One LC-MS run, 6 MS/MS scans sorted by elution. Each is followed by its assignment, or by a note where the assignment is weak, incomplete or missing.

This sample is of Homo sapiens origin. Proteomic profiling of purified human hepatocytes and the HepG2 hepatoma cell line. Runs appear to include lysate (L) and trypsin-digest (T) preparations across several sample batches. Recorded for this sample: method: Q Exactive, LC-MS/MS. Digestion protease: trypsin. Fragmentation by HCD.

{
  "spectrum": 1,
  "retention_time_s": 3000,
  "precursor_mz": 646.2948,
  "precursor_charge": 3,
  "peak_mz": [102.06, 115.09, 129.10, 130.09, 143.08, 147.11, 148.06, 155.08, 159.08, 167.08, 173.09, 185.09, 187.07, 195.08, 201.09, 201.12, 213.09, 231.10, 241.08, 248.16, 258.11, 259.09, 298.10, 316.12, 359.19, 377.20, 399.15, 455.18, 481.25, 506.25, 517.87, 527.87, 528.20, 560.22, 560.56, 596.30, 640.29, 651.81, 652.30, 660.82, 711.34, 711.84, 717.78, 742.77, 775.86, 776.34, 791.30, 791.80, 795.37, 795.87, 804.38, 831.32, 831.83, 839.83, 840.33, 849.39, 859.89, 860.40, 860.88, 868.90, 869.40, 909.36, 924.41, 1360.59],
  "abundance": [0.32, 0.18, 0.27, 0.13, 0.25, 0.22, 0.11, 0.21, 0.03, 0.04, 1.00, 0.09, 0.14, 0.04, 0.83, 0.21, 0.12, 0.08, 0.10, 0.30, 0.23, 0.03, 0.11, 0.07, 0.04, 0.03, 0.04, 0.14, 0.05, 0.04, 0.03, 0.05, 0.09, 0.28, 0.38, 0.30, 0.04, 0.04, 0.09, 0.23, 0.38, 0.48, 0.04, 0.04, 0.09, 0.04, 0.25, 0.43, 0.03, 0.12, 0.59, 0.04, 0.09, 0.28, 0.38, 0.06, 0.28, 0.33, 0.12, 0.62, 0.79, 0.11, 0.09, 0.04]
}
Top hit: AEEGETETEVRAEEETK (confidence 0.99)
Source protein: Glutamate-rich protein 3 (ERICH3, Q5RHP9)
Protein's organism: Homo sapiens
Fragment annotation:
- 147.11: y1
- 248.16: y2
- 377.20: y3
- 506.25: y4
- 481.25: y8++
- 596.30: y10++
- 660.82: y11++
- 711.34: y12++
- 804.38: y14++
- 868.90: y15++
- 201.09: b2
- 129.10: y1-H2O
- 130.09: y1-NH3
- 359.19: y3-H2O
- 651.81: y11-H2O++
- 795.37: y14-H2O++
- 795.87: y14-NH3++
- 859.89: y15-H2O++
- 924.41: y16-H2O++
- 173.09: a2
- 640.29: precursor-H2O+++
- 159.08: internal EG-CO
- 187.07: internal EG
- 213.09: internal ET-H2O
- 231.10: internal ET
- 298.10: internal EEG-H2O
- 316.12: internal EEG
- 102.06: immonium E
- 711.84: y12++ isotope
- 860.40: y15-H2O++ isotope
- 869.40: y15++ isotope

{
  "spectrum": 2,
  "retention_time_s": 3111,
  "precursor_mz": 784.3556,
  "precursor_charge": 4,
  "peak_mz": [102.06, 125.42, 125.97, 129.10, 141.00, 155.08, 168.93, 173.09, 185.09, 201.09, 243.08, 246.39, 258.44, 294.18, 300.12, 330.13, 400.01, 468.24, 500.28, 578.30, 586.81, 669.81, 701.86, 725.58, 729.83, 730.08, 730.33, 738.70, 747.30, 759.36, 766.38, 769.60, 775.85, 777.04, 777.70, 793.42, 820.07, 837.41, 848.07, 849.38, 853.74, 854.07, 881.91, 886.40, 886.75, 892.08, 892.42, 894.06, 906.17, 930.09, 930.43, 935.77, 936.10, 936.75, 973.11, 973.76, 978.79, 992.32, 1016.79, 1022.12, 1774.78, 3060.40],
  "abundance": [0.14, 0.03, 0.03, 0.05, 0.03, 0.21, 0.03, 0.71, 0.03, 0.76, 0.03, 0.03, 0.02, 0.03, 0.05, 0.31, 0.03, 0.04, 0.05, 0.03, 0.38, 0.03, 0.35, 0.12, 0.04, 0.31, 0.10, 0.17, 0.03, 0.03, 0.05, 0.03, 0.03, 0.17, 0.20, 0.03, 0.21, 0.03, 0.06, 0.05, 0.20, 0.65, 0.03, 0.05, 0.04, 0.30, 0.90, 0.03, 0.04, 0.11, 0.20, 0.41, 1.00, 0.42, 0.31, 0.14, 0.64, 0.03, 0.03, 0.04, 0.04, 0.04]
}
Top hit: AEEMDTEDRPEASGVDTEPRSGGREANTK (confidence 0.90)
Source protein: EH domain-binding protein 1-like protein 1 (EHBP1L1, Q8N3D4)
Protein's organism: Homo sapiens
Fragment annotation:
- 586.81: y11++
- 701.86: y13++
- 468.24: y13+++
- 759.36: y14++
- 837.41: y16++
- 738.70: y21+++
- 777.04: y22+++
- 820.07: y23+++
- 853.74: y24+++
- 892.08: y25+++
- 935.77: y26+++
- 978.79: y27+++
- 201.09: b2
- 330.13: b3
- 129.10: y1-H2O
- 578.30: y11-NH3++
- 173.09: a2
- 102.06: immonium E
- 892.42: y25+++ isotope

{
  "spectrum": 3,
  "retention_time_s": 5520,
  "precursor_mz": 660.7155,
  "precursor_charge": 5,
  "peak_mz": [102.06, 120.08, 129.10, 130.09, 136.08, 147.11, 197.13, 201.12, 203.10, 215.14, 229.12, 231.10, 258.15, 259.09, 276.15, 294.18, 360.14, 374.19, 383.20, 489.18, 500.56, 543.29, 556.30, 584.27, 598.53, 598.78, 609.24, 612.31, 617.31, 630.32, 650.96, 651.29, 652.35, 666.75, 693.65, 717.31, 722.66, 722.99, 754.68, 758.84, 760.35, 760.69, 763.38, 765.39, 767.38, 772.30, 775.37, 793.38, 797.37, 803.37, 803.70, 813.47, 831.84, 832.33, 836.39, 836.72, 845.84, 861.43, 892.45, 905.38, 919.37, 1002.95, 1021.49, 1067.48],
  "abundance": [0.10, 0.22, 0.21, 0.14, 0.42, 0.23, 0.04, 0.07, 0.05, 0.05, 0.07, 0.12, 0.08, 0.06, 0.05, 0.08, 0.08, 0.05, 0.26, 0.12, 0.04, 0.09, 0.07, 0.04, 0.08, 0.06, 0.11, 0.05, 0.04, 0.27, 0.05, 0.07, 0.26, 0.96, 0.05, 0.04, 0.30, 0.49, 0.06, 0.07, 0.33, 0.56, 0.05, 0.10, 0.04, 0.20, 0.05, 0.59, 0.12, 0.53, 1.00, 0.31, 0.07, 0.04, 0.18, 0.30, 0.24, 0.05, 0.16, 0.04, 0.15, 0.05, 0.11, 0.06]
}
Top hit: ALRSDSYVELSQYRDQHFRGDNEEQEK (confidence 0.90)
Source protein: Nuclear cap-binding protein subunit 2 (NCBP2, P52298)
Protein's organism: Homo sapiens
Fragment annotation:
- 147.11: y1
- 276.15: y2
- 758.84: y12++
- 650.96: y15+++
- 693.65: y16+++
- 722.66: y17+++
- 760.35: y18+++
- 803.37: y19+++
- 836.39: y20+++
- 543.29: b5
- 630.32: b6
- 793.38: b7
- 892.45: b8
- 1021.49: b9
- 129.10: y1-H2O
- 130.09: y1-NH3
- 258.15: y2-H2O
- 612.31: b6-H2O
- 775.37: b7-H2O
- 765.39: a7
- 102.06: immonium E
- 120.08: immonium F
- 136.08: immonium Y
- 651.29: y15+++ isotope
- 722.99: y17+++ isotope
- 760.69: y18+++ isotope
- 803.70: y19+++ isotope
- 836.72: y20+++ isotope

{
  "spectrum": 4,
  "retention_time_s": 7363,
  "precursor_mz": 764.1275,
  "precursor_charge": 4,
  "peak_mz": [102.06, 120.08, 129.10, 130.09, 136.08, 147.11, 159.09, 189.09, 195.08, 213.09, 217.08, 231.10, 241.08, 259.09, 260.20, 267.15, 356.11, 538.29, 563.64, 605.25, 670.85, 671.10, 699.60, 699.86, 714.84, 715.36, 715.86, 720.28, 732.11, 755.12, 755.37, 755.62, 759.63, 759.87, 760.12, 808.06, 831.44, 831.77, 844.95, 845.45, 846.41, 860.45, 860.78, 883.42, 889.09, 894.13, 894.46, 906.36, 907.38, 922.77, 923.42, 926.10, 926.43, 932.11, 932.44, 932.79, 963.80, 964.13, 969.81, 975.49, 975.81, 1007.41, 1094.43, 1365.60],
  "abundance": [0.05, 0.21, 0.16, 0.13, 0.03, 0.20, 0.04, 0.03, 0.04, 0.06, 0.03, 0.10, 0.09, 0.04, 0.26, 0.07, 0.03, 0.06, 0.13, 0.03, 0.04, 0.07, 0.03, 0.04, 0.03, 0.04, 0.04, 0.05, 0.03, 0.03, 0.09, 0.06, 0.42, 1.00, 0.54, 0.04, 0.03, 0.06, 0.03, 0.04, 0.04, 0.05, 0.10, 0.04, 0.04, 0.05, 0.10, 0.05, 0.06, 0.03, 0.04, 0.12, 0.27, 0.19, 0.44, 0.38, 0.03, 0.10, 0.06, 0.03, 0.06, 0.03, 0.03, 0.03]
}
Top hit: EEDTSGYRAQIDNLTRENRSLSEEIK (confidence 0.90)
Source protein: Desmoplakin (DSP, P15924)
Protein's organism: Homo sapiens
Fragment annotation:
- 147.11: y1
- 260.20: y2
- 538.29: y9++
- 844.95: y14++
- 563.64: y14+++
- 831.44: y21+++
- 860.45: y22+++
- 894.13: y23+++
- 670.85: y23++++
- 699.60: y24++++
- 975.49: y25+++
- 259.09: b2
- 1365.60: b12
- 889.09: b23+++
- 932.11: b24+++
- 969.81: b25+++
- 129.10: y1-H2O
- 130.09: y1-NH3
- 241.08: b2-H2O
- 356.11: b3-H2O
- 102.06: a1
- 231.10: a2
- 759.63: precursor-H2O++++
- 759.87: precursor-NH3++++
- 189.09: internal TS
- 217.08: internal DT
- 136.08: immonium Y
- 671.10: y23++++ isotope
- 699.86: y24++++ isotope
- 760.12: precursor-NH3++++ isotope
- 831.77: y21+++ isotope
- 845.45: y14++ isotope
- 860.78: y22+++ isotope
- 894.46: y23+++ isotope
- 932.44: b24+++ isotope

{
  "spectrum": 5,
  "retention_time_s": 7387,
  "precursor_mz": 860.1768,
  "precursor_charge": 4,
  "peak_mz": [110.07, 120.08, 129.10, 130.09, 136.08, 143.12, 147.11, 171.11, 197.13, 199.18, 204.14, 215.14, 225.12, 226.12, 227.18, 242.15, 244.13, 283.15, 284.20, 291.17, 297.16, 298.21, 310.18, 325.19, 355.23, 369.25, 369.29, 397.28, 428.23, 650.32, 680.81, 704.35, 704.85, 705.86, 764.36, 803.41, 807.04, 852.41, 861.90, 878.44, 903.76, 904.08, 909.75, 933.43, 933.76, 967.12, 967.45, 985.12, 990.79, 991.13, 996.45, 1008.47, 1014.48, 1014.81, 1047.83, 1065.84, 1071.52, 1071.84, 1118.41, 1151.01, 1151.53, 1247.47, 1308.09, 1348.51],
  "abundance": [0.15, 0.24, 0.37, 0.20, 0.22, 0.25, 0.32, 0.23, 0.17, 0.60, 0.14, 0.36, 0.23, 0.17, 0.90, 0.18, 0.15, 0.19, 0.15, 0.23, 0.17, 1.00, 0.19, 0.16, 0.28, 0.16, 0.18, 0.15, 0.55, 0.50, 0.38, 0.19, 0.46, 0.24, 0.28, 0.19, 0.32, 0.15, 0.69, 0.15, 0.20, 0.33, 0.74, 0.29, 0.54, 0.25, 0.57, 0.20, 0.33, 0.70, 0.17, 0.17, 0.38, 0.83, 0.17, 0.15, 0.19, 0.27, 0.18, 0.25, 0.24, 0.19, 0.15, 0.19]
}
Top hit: LLAVAATAPPDAPNREEVFDERAANFEN[+0.9840]HSGK (confidence 0.65); alternatively LLAVAATAPPDAPNREEVFDERAAN[+0.9840]FENHSGK (confidence 0.20)
Source protein: Vinculin (VCL, P18206)
Protein's organism: Homo sapiens
Fragment annotation under the best match:
- 147.11: y1
- 204.14: y2
- 291.17: y3
- 428.23: y4
- 680.81: y12++
- 909.75: y24+++
- 933.43: y25+++
- 967.12: y26+++
- 990.79: y27+++
- 1014.48: y28+++
- 227.18: b2
- 298.21: b3
- 397.28: b4
- 129.10: y1-H2O
- 130.09: y1-NH3
- 199.18: a2
- 369.29: a4
- 226.12: internal AAT-H2O
- 242.15: internal AVA
- 244.13: internal AAT
- 284.20: internal LAV
- 355.23: internal LAVA
- 110.07: immonium H
- 120.08: immonium F
- 933.76: y25+++ isotope
- 967.45: y26+++ isotope
- 991.13: y27+++ isotope

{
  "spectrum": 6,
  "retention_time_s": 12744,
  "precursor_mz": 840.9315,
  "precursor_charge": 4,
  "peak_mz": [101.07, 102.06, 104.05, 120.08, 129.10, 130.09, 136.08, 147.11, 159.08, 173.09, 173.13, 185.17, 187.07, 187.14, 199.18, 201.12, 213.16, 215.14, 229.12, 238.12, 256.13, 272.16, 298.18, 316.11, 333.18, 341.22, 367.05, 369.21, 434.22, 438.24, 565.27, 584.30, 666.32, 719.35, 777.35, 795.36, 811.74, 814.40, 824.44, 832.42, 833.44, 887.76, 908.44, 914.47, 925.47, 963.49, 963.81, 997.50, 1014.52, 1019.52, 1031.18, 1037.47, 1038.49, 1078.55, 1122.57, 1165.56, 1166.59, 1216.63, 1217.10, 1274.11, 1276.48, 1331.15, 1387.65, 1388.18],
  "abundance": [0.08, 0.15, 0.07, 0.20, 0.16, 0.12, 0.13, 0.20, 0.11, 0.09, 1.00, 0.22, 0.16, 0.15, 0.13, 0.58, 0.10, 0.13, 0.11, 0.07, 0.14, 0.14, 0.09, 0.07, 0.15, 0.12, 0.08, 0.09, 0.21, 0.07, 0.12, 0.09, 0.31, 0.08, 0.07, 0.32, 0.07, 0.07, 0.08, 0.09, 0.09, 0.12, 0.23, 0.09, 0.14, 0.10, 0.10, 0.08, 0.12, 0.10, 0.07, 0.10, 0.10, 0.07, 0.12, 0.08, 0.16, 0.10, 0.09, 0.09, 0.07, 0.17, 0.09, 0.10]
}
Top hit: SIATTLIDDTSSEVLDELYRVTREYTQNK (confidence 0.60)
Fragment annotation:
- 147.11: y1
- 1078.55: y17++
- 1331.15: y22++
- 887.76: y22+++
- 1387.65: y23++
- 925.47: y23+++
- 201.12: b2
- 272.16: b3
- 129.10: y1-H2O
- 130.09: y1-NH3
- 173.13: a2
- 101.07: immonium Q
- 102.06: immonium E
- 136.08: immonium Y